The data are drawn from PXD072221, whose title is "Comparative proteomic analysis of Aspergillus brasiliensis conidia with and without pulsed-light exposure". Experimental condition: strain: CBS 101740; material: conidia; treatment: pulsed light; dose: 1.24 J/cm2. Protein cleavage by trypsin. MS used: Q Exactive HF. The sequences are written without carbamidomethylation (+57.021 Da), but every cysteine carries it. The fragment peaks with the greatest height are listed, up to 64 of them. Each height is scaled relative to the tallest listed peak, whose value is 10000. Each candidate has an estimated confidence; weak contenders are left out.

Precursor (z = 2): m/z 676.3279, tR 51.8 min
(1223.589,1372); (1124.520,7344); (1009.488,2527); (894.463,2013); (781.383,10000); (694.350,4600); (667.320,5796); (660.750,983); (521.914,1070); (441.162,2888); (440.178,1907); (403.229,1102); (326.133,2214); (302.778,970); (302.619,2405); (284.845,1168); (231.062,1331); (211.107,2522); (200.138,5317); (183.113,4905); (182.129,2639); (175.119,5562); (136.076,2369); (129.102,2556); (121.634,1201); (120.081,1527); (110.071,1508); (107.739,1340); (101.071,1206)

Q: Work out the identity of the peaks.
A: 175.12 y1; 403.23 y3; 694.35 y6; 781.38 y7; 894.46 y8; 1009.49 y9; 1124.52 y10; 1223.59 y11; 211.11 b2-NH3; 326.13 b3-NH3; 440.18 b4-H2O; 441.16 b4-NH3; 101.07 a1; 200.14 a2; 667.32 precursor-H2O²⁺; 231.06 internal-DD; 120.08 imm(F)

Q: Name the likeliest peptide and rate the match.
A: QVDDLSGSFIDR [99%]

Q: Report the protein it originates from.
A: Peptidase M20 dimerisation domain-containing protein (ASPBRDRAFT_37634, A0A1L9V3I0), residues 11 to 22.

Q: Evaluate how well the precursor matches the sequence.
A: -0.2 ppm, based on a calculated m/z of 676.3281.

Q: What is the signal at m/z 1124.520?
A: The ion observed at m/z 1124.520 is y10. It represents the last 10 residues (DDLSGSFIDR), charge 1+.

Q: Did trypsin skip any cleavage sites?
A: There are none.